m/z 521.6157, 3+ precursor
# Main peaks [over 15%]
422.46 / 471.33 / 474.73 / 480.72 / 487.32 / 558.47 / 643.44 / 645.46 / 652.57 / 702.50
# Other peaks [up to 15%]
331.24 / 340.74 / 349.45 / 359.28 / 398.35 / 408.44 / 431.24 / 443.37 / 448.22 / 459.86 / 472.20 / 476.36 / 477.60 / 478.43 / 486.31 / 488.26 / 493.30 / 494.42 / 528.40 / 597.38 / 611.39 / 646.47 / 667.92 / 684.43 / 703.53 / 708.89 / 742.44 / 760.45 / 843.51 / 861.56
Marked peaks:
359.28,y3 +VLK
487.32,y4 +Q
558.47,y5 +A
645.46,y6 +S
760.45,y7 +D
861.56,y8 +T
431.24,y8²⁺
471.33,b4
528.40,b5 +G
702.50,b6 +C[+71.0371]
459.86,b8²⁺ +TD
652.57,b12²⁺
708.89,b13²⁺ +L
742.44,y7-H2O
843.51,y8-H2O
422.46,y8-H2O²⁺
611.39,y11-H2O²⁺
667.92,y12-H2O²⁺
684.43,b6-H2O
643.44,b12-H2O²⁺
443.37,a4
472.20,b4 iso1
488.26,y4 iso1
646.47,y6 iso1
703.53,b6 iso1
Rank 1: LPLFGC[+71.0371]TDSAQVLK, 90%
Modifications: propionamide on C6
Formula: C70H115N17O21S
Bond coverage: 10 of 13
Residues whose order the peaks leave open: L1-F4

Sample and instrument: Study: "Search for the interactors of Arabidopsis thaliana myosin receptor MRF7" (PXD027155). The sample under study is from Arabidopsis thaliana. Sample details: strain: Col-0; material: whole seedlings; genotype: overexpression of GFP-ΔMRF7 (lacking DUF593); treatment: GFP-Trap pull-down; time: 2 weeks; medium: half-strength MS agar; extract: GFP-Trap co-immunoprecipitate, in-gel trypsin digest. Protease: trypsin. Note that the data were acquired on LTQ Orbitrap Velos with CID fragmentation. Expect fragment mass errors of up to 0.5 m/z.